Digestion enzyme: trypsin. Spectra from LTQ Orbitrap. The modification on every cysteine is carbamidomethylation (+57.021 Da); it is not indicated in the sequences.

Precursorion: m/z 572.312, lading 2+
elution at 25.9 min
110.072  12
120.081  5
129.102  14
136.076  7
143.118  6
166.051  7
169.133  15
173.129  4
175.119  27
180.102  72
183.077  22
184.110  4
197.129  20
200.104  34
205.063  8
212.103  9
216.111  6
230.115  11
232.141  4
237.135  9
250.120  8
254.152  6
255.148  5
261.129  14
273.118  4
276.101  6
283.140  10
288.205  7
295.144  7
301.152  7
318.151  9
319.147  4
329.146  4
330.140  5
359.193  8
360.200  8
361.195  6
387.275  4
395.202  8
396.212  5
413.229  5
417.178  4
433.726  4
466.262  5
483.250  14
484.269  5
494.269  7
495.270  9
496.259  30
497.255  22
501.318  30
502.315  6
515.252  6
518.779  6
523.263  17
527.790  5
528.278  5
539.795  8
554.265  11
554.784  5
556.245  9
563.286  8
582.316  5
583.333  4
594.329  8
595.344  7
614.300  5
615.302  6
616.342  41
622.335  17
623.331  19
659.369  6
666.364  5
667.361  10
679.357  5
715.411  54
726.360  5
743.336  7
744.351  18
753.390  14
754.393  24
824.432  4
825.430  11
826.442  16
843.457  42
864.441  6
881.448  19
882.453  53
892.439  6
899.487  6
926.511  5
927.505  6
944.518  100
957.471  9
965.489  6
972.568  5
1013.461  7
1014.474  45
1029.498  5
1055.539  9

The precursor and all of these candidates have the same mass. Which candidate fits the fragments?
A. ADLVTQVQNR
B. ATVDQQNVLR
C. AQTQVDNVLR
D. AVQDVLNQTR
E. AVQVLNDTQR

Choice C (AQTQVDNVLR). Per candidate, the matched b and y ions number 1 for A, 5 for B, 10 for C, 1 for D and 1 for E.

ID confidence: near certain
Interpreted peaks:
mz,ion
175.119,y1
183.077,b2-17
200.104,b2
283.140,b3-18
288.205,y2
301.152,b3
329.146,int VDN
387.275,y3
413.229,y7-18^2
501.318,y4
527.790,y9-18^2
528.278,b5
616.342,y5
715.411,y6
826.442,y7-17
926.511,y8-18
944.518,y8